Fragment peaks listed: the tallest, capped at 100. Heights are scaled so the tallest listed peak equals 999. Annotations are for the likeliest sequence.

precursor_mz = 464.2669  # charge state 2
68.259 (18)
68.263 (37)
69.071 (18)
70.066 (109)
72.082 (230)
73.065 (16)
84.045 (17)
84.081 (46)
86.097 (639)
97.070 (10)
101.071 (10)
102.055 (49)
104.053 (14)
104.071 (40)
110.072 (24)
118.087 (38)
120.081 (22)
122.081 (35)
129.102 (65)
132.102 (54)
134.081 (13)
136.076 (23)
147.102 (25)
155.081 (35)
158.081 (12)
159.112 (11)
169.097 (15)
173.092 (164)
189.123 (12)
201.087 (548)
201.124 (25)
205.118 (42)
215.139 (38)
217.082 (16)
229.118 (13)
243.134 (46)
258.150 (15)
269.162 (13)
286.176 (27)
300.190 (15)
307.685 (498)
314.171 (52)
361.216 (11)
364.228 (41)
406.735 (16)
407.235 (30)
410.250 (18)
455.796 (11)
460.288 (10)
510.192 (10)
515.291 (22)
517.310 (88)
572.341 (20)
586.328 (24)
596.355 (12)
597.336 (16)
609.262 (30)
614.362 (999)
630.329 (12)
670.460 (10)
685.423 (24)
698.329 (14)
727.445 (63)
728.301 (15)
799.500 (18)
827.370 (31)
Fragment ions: 118.087: y1+ | 205.118: y2+ | 361.216: y3+ | 460.288: y4+ | 517.310: y5+ | 614.362: y6+ | 307.685: y6++ | 727.445: y7+ | 364.228: y7++ | 201.087: b2+ | 314.171: b3+ | 596.355: y6-H2O+ | 597.336: y6-NH3+ | 173.092: a2+ | 286.176: a3+ | 155.081: internal PG | 215.139: internal EI-CO | 243.134: internal EI | 410.250: internal PGVR | 70.066: Imm-P | 72.082: Imm-V | 84.045: Imm-E-H2O | 86.097: Imm-L/I | 102.055: Imm-E
Assignment: AEIPGVRSV
Confidence in the match: 0.99
Modifications: none; Chemical formula: C40H70N12O13; Theoretical neutral mass: 926.5185 Da; Precursor mass error: +0.8 ppm; Intensity explained: 81%; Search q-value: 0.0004; Species: Homo sapiens; Measured neutral mass: 926.519 Da; Stretches of unproven order: A1-E2

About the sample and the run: In terms of species, the sample is from Homo sapiens. Sample details: strain: HMy2.C1R transfected with HLA-B*40:02; material: B lymphoblastoid cells; extract: HLA class I-bound peptides (W6/32 immunoaffinity, acid elution). Measurement was carried out with no protease digestion. The mass spectrometer used was Q Exactive, with HCD as the fragmentation method.